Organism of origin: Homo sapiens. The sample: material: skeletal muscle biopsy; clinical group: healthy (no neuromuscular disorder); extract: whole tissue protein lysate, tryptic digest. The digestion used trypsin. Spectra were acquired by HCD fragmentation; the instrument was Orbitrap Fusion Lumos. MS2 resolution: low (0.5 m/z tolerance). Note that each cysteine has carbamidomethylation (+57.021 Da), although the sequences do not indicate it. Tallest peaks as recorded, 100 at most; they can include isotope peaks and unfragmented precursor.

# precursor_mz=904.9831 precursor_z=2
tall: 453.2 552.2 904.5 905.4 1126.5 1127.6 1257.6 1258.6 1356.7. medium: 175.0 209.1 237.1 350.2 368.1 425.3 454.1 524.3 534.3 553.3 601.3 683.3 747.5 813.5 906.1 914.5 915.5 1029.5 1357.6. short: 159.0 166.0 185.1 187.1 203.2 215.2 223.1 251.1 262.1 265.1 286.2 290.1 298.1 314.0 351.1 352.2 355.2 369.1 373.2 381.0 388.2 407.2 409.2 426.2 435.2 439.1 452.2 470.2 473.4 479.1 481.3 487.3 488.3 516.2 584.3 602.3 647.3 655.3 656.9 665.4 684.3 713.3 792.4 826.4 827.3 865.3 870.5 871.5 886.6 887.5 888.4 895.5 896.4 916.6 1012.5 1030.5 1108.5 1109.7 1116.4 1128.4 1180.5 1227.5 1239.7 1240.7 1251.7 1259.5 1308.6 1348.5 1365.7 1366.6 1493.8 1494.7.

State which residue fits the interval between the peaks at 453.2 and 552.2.
gap=99.0; residue=valine (V); residue mass=99.1

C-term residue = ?
It is arginine (R).

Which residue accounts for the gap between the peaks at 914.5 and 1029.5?
Taking the difference yields 115.0, in agreement with aspartate (D), residue mass 115.0.

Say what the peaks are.
- 262.1: y2 +SR
- 488.3: y4 +LL
- 601.3: y5 +I
- 813.5: y7 +PD
- 914.5: y8 +T
- 1029.5: y9 +D
- 1126.5: y10 +P
- 1257.6: y11 +M
- 1356.7: y12 +V
- 1493.8: y13 +H
- 747.5: y13^2
- 203.2: b2 +TT
- 453.2: b4 +IH
- 552.2: b5 +V
- 683.3: b6 +M
- 470.2: y4-H2O
- 584.3: y5-NH3
- 1012.5: y9-NH3
- 1108.5: y10-H2O
- 1239.7: y11-H2O
- 1240.7: y11-NH3
- 185.1: b2-H2O
- 298.1: b3-H2O
- 435.2: b4-H2O
- 534.3: b5-H2O
- 425.3: a4
- 524.3: a5
- 655.3: a6
- 1180.5: a11
- 454.1: b4 M+1
- 553.3: b5 M+1
- 602.3: y5 M+1
- 684.3: b6 M+1
- 915.5: y8 M+1
- 1030.5: y9 M+1
- 1127.6: y10 M+1
- 1258.6: y11 M+1
- 1357.6: y12 M+1
- 1494.7: y13 M+1

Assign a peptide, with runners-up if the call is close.
TTIHVMPDTPDILLSR 99%

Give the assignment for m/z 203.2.
mz=203.2; ion=b2; description=the first 2 residues (TT), charge 1+

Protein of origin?
Nebulin (NEB, P20929), residues 1758 to 1773.